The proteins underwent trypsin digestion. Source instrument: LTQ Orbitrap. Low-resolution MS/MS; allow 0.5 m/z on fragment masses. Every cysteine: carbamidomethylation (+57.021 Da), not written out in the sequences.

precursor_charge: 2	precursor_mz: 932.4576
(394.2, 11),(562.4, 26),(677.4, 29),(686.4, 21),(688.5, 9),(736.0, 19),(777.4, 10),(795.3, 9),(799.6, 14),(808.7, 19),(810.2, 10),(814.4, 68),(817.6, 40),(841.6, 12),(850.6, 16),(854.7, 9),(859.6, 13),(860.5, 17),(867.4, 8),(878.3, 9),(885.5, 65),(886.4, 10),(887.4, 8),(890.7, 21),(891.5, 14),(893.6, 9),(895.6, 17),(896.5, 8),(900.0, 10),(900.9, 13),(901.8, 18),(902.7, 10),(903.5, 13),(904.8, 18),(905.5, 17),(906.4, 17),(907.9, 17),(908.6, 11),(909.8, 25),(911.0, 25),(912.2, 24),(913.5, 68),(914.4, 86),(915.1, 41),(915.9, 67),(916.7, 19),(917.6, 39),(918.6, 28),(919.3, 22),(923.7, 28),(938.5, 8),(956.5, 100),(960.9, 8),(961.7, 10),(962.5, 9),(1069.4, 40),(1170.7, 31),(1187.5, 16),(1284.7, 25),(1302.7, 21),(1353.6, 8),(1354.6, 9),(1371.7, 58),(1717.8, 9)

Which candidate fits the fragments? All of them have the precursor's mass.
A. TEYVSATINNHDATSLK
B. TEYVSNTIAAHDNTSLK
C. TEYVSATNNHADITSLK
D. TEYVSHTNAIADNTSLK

The answer is TEYVSNTIAAHDNTSLK, option B.

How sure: firm, 99%
Fragment ions:
b3 394.2
y5 562.4
y6 677.4
y13 2+ 686.4
y14 2+ 736.0
b7-H2O 777.4
b7 795.3
y7 814.4
y15 2+ 817.6
b16 2+ 859.6
y8-H2O 867.4
y8 885.5
y8 isotope 886.4
parent-H2O 2+ 923.7
y9-H2O 938.5
y9 956.5
y10 1069.4
y11 1170.7
b11 1187.5
y12 1284.7
b12 1302.7
y13-H2O 1353.6
y13-NH3 1354.6
y13 1371.7
b16 1717.8